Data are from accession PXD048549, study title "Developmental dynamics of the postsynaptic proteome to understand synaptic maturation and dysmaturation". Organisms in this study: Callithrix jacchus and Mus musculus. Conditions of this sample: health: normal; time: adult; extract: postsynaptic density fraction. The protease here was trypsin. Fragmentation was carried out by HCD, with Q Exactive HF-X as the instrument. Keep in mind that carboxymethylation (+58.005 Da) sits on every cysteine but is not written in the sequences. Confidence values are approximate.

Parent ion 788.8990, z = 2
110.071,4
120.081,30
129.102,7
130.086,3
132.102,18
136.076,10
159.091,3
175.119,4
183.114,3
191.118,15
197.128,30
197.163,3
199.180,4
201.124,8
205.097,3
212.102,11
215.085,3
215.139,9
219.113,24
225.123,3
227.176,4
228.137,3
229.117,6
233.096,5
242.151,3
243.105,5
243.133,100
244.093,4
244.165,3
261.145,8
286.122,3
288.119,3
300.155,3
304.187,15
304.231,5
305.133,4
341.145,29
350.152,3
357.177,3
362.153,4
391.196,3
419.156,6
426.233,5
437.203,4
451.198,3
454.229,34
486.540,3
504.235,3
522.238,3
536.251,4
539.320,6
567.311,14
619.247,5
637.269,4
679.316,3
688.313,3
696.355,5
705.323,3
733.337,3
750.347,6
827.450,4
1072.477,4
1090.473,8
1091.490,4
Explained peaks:
m/z 243.133: y2-H2O+
m/z 454.229: internal LPNE
m/z 120.081: immonium F
m/z 341.145: internal PNE
m/z 219.113: b2+
m/z 132.102: y1+
m/z 191.118: a2+
m/z 567.311: internal PNELI
m/z 212.102: internal PN
m/z 261.145: y2+
m/z 201.124: internal DL-CO
m/z 1090.473: b10+
m/z 419.156: internal MTAD
m/z 750.347: b7+
m/z 229.117: internal DL
m/z 619.247: b6-H2O+
m/z 696.355: internal PNELIE
m/z 233.096: internal MT
m/z 827.450: y7+
m/z 637.269: b6+
m/z 244.093: internal NE
m/z 199.180: internal LI-CO
m/z 227.176: internal LI
m/z 1072.477: b10-H2O+
m/z 451.198: b4+
m/z 215.085: internal MT-H2O
m/z 350.152: b3+
m/z 288.119: internal TAD
m/z 300.155: internal ADL
m/z 522.238: b5+
m/z 357.177: internal NEL
ID: AFMTADLPNELIEL
Probability correct: 0.99
Close rivals: none found
Modifications: none
Elemental formula: C71H113N15O23S
Calculated monoisotopic mass: 1575.7854 Da
Precursor mass error: -1.3 ppm
Share of listed intensity explained: 69%
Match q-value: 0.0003
Precursor neutral mass: 1575.783 Da
Specificity: one end was not made by the enzyme